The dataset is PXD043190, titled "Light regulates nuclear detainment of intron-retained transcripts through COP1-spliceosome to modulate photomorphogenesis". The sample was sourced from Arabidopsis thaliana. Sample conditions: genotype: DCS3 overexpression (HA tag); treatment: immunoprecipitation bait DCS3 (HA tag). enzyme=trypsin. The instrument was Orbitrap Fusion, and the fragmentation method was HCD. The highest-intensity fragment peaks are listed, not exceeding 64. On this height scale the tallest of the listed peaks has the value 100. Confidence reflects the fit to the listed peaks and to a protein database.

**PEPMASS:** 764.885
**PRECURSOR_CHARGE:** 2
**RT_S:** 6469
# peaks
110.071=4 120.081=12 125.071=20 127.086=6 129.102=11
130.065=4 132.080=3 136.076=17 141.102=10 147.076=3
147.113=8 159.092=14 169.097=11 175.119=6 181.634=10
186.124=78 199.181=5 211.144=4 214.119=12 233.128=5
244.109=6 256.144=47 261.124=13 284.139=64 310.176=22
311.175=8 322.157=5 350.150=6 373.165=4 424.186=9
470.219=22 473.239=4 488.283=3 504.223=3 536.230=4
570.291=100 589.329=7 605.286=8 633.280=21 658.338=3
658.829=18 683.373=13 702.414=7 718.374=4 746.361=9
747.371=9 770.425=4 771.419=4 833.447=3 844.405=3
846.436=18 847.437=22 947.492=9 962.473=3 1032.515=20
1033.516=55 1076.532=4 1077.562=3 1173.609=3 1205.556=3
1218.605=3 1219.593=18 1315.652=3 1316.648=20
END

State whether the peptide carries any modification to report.
None.

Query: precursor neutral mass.
Applying (m/z − 1.00728) × 2 yields 1527.755 Da.

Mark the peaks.
147.113	y1 +K
310.176	y2 +Y
473.239	y3 +Y
570.291	y4 +P
683.373	y5 +I
846.436	y6 +Y
1032.515	y7 +W
1218.605	y8 +W
1315.652	y9 +P
214.119	b2 +NV
311.175	b3 +P
1219.593	b9
129.102	y1-H2O
186.124	a2
424.186	internal-PYY
470.219	internal-PWW
536.230	internal-WWY
633.280	internal-PWWY
746.361	internal-PWWYI
136.076	Imm-Y
159.092	Imm-W

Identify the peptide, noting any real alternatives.
NVPWWYIPYYK
Reliability: firm
Also possible: none in contention

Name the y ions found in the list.
y1, y2, y3, y4, y5, y6, y7, y8 and y9.

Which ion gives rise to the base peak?
Ion: y4. m/z: 570.291. Corresponds to the last 4 residues (PYYK), charge 1+.